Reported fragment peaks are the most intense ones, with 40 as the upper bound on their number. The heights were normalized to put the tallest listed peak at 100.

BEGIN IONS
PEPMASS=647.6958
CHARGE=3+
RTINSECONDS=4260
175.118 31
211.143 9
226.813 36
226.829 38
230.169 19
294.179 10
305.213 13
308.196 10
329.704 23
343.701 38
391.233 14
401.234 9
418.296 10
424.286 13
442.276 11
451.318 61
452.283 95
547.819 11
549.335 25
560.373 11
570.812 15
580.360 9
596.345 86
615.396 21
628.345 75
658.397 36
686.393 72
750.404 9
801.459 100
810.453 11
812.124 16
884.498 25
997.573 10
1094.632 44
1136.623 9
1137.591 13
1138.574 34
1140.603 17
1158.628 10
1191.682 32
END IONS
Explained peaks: y1 = 175.118 | internal-PL = 211.143 | intact tag = 305.213 | internal-PPL = 308.196 | b3^2 = 343.701 | y7^2 = 401.234 | a1 = 424.286 | y4 = 442.276 | b1 = 452.283 | b2 = 549.335 | b7^2 = 570.812 | y11-64^2 = 596.345 | y11^2 = 628.345 | a3 = 658.397 | b3 = 686.393 | b10^2 = 750.404 | y7 = 801.459 | y8-64 = 884.498 | y10-64 = 1094.632 | y10 = 1158.628 | y11-64 = 1191.682
Peptide: [TMTpro]-FPHPPLM[Oxidation]PVYPVAR
Certainty: confident, 99%
Also possible: none close
Molecular formula: C87[13C]7H142N20[15N]2O20S
Precursor error: -0.6 ppm
Matched intensity: 67%
Measured neutral mass: 1940.066 Da

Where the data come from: The protein sample was treated with trypsin for digestion. Data acquired on Orbitrap Fusion Lumos.